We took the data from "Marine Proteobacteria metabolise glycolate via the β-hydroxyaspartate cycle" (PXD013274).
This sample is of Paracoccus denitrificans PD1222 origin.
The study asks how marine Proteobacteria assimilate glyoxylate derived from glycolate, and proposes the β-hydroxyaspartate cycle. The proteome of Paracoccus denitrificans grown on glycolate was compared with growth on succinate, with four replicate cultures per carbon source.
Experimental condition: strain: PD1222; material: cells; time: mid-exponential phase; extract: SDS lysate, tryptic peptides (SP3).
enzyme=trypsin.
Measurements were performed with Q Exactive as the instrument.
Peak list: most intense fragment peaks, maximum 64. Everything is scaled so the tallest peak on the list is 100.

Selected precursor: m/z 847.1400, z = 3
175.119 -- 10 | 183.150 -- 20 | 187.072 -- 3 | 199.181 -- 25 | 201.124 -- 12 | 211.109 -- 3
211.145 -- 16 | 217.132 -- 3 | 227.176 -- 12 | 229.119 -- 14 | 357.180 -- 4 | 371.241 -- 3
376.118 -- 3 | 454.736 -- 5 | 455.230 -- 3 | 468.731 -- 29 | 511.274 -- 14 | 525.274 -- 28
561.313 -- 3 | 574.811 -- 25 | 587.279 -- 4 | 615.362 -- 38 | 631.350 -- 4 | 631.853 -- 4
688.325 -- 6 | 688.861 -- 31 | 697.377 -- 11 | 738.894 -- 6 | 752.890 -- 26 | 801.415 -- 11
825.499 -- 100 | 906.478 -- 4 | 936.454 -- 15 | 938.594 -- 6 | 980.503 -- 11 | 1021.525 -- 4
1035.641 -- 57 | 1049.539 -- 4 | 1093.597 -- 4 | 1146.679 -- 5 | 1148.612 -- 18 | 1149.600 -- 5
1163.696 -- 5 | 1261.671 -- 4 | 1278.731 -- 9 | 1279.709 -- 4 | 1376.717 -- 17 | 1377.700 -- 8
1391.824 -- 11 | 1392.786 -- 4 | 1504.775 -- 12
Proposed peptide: LIEDGRDHLVLDQPLPLPFPVR (secure, 99%)
Modified residues: none
Precursor mass error: +0.9 ppm
Explained intensity: 84%
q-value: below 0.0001
Precursor neutral mass: 2538.398 Da
Order taken from the database: E3-H8, P18-F19, P20-V21
Ion assignments: 825.499 is y7+, 1035.641 is y9+, 615.362 is y5+, 688.861 is b12++, 468.731 is b8++, 525.274 is b9++, 752.890 is b13++, 574.811 is b10++, 199.181 is a2+, 183.150 is int. PL-CO, 1148.612 is b10+, 1376.717 is b12+, 211.145 is int. PL, 936.454 is b8+, 229.119 is int. LD, 201.124 is int. LD-CO, 227.176 is b2+, 1504.775 is b13+, 801.415 is b14++, 1391.824 is y12+, 175.119 is y1+, 1278.731 is y11+, 938.594 is y8+, 1163.696 is y10+, 1146.679 is y10-NH3+, 1049.539 is b9+, 631.853 is b11++ M+1, 357.180 is int. LDQ, 906.478 is b16++, 631.350 is b11++, 371.241 is y3+